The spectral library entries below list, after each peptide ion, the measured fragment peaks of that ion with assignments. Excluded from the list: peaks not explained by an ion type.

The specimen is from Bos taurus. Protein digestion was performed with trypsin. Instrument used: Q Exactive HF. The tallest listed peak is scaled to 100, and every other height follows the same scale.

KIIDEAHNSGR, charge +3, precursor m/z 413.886
{86.097, 100} imm(L/I)
{102.055, 20} imm(E)
{110.072, 69} imm(H)
{175.119, 49} y1
{285.642, 20} y5 2+
{319.172, 22} y3
{321.159, 20} y6 2+
{376.674, 17} y7-H2O 2+
{385.679, 21} y7 2+
{433.215, 39} y4
{443.195, 33} y8 2+
{499.735, 54} y9 2+
{556.278, 27} y10 2+
{570.274, 18} y5
{641.312, 21} y6
{885.379, 33} y8
Match confidence: secure, 99%

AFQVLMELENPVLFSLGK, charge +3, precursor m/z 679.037
{147.113, 12} y1
{186.124, 8} y2-H2O
{191.118, 50} a2
{204.134, 23} y2
{219.112, 33} b2
{310.212, 11} internal PVL
{317.218, 18} y3
{347.171, 53} b3
{374.174, 24} internal LME
{404.251, 36} y4
{430.764, 27} y8 2+
{446.241, 31} b4
{551.318, 35} y5
{559.321, 20} b5
{664.403, 73} y6
{763.470, 20} y7
{819.410, 12} b7
{860.524, 100} y8
{974.562, 25} y9
{1103.606, 17} y10
Match confidence: secure, 99%

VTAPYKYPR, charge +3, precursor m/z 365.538
{84.081, 21} imm(K-NH3)
{136.076, 11} imm(Y)
{158.093, 8} y1-NH3
{173.129, 19} a2
{175.119, 21} y1
{183.112, 8} b2-H2O
{201.124, 9} b2
{272.172, 9} y2
{363.701, 7} y5 2+
{412.227, 100} b7 2+
{435.236, 20} y3
{447.746, 22} y7 2+
{498.270, 9} y8 2+
{563.329, 37} y4
{726.396, 31} y5
{823.444, 23} b7
Match confidence: secure, 99%

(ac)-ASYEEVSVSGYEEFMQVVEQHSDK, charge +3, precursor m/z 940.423
{223.107, 22} internal SY-CO
{231.098, 13} internal EE-CO
{241.082, 15} internal EE-H2O
{251.102, 17} internal SY
{259.092, 55} internal EE
{293.112, 40} internal YE
{336.155, 26} a3
{346.140, 60} b3-H2O
{349.171, 18} y3
{364.151, 41} b3
{380.143, 45} internal SYE
{422.156, 32} internal YEE
{475.183, 14} b4-H2O
{486.235, 25} y4
{493.192, 100} b4
{509.188, 27} internal SYEE
{614.288, 21} y5
{622.232, 76} b5
{743.326, 50} y6
{842.390, 51} y7
{913.402, 29} y15 2+
{956.922, 45} y16 2+
{1006.452, 20} y17 2+
{1006.957, 29} y17 2+ isotope
{1049.964, 39} y18 2+
{1052.484, 20} y9-NH3
{1069.518, 26} y9
{1099.492, 18} y19 2+
{1200.563, 45} y10
{1347.626, 36} y11
{1605.734, 18} y13
Match confidence: probable, 90%

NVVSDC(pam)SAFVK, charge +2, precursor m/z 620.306
{88.040, 7} imm(D)
{120.080, 4} imm(F)
{129.102, 8} y1-H2O
{130.086, 5} y1-NH3
{147.113, 12} y1
{186.124, 100} a2
{197.093, 2} b2-NH3
{214.119, 53} b2
{246.181, 12} y2
{284.124, 2} internal VSD-H2O
{296.158, 2} b3-NH3
{302.136, 2} internal VSD
{306.144, 2} internal SAF
{313.186, 11} b3
{393.249, 6} y3
{464.284, 3} y4
{551.319, 3} y5
{563.281, 4} y10 2+
{725.362, 9} y6
{840.395, 7} y7
{927.423, 34} y8
{1026.493, 32} y9
{1125.559, 8} y10
Match confidence: secure, 99%